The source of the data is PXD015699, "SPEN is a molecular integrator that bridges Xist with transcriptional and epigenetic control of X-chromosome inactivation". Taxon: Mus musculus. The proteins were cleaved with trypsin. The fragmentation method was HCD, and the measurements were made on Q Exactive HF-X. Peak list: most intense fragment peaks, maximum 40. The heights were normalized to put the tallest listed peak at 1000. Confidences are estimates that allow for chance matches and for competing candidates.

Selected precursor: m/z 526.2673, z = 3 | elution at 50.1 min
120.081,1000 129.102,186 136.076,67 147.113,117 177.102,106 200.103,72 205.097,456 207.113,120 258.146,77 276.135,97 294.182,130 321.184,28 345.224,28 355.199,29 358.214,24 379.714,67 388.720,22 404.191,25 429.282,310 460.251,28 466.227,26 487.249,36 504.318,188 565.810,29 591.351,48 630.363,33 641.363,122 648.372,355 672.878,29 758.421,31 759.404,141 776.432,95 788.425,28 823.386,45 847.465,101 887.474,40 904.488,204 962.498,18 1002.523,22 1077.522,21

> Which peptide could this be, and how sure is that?
SGLLEDSSFPDPGKK (0.99)

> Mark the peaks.
120.08: imm F | 129.10: y1-H2O+ | 147.11: y1+ | 258.15: b3+ | 321.18: y6++ | 429.28: y4+ | 641.36: y6+ | 788.43: y7+ | 962.50: y9+ | 1077.52: y10+